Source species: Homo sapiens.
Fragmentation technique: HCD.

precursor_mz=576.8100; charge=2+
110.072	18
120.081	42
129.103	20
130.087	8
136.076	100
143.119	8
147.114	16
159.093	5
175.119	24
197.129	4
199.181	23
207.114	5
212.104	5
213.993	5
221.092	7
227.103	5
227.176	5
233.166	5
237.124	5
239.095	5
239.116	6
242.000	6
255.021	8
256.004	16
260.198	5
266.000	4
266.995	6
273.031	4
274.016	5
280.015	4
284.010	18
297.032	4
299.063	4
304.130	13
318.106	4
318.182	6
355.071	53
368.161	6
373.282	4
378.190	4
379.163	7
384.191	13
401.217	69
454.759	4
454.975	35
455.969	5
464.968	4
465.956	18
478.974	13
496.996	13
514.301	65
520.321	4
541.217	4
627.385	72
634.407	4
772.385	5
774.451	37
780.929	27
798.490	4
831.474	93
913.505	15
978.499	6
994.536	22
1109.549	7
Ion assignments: immonium F = 120.081; immonium Y = 136.076; y1 = 175.119; LL-CO internal = 199.181; YG internal = 221.092; PE internal = 227.103; LL internal = 227.176; b3-H2O = 304.130; GFL internal = 318.182; YGF internal = 368.161; b4 = 379.163; y3-NH3 = 384.191; y3 = 401.217; y4 = 514.301; y5 = 627.385; y6 = 774.451; y7 = 831.474; b9 = 978.499; y8 = 994.536
Peptide call: GTYGFLLPER
Estimated confidence: firm, 99%
Mods: none
Molecular formula: C54H81N13O15
Monoisotopic mass: 1151.5975 Da
Matched intensity: 59%
Bond coverage: 7 of 9
Source protein: Carboxypeptidase B2 (CPB2, Q96IY4)
Location: 390-399
Protein's organism: Homo sapiens
Neutral mass: 1151.605 Da